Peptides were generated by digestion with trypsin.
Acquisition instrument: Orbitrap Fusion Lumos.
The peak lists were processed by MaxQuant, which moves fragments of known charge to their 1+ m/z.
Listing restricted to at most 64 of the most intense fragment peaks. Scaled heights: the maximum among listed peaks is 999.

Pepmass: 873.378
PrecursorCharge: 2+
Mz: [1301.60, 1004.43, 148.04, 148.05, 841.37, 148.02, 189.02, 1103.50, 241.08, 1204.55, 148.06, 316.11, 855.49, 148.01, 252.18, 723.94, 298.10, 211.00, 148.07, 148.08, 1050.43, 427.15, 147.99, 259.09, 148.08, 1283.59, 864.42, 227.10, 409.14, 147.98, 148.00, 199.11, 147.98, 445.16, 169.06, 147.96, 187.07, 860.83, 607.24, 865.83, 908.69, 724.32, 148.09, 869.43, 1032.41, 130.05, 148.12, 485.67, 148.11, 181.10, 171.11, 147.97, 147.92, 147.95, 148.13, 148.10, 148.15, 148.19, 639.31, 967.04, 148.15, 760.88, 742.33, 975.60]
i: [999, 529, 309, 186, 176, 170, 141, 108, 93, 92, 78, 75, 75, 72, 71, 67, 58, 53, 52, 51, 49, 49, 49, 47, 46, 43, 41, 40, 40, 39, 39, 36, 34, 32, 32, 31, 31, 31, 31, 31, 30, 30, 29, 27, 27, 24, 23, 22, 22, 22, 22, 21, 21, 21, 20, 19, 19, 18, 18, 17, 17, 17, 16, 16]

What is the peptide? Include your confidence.
#1 EGEEPTVYSDEEEPK[Label:13C(6)15N(2)]	99%

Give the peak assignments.
- 252.18: y2+
- 639.31: y5+
- 841.37: y7+
- 1004.43: y8+
- 1103.50: y9+
- 1204.55: y10+
- 1301.60: y11+
- 187.07: b2+
- 316.11: b3+
- 445.16: b4+
- 742.33: b7+
- 1283.59: y11-H2O+
- 169.06: b2-H2O+
- 298.10: b3-H2O+
- 427.15: b4-H2O+
- 724.32: b7-H2O+
- 171.11: internal PT-CO
- 181.10: internal PT-H2O
- 199.11: internal PT
- 227.10: internal EP
- 241.08: internal EE-H2O
- 259.09: internal EE

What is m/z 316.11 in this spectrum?
m/z 316.11 is identified as b3+, representing the first 3 residues (EGE), charge 1+.

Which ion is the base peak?
The signal at m/z 1301.60 is annotated y11+: the last 11 residues (PTVYSDEEEPK), charge 1+.

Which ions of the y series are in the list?
y2, y5, y7, y8, y9, y10 and y11.

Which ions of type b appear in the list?
b2, b3, b4 and b7.